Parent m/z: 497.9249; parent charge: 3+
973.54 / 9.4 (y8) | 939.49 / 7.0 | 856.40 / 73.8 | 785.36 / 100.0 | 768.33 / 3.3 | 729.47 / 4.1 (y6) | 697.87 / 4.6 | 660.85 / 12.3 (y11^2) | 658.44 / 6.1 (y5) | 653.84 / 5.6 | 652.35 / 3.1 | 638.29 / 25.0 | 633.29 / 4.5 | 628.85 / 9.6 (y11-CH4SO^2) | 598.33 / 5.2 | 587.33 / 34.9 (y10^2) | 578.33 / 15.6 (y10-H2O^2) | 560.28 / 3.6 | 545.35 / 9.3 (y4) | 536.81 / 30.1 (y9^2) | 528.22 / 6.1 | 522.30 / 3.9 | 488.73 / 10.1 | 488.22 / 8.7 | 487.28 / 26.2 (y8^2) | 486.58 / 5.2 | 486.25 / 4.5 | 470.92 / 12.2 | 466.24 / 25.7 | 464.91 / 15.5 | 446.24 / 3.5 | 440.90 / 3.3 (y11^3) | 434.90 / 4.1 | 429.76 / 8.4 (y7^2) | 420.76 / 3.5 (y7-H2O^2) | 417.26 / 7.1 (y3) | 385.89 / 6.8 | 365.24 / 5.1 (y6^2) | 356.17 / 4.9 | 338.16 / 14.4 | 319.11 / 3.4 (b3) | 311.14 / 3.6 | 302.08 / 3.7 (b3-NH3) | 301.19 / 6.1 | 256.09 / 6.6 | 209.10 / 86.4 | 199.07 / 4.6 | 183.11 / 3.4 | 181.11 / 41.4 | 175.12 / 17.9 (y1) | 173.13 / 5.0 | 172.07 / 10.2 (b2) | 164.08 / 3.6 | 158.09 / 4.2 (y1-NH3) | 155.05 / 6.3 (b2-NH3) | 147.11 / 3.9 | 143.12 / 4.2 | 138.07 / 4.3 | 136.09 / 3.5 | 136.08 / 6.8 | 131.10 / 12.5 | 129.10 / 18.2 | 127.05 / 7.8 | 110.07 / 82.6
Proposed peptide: GNM[+15.9949]TVDEALKNKR, probability 99%
Mods: oxidation on M3 | Error: +1.2 ppm | Backbone bonds with an ion: 10 of 12 | Protein match: Lipoxygenase 2, chloroplastic (LOX2, P38418) | Neutral mass: 1490.753 Da

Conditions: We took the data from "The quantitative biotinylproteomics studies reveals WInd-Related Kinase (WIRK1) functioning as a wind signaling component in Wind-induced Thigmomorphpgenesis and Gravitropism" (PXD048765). Sample source (organism): Arabidopsis thaliana. Recorded for this sample: material: aerial parts; treatment: wind 4 m/s for 5 min; genotype: MKK1-TurboID transgenic. MS/MS acquired on Orbitrap Fusion Lumos.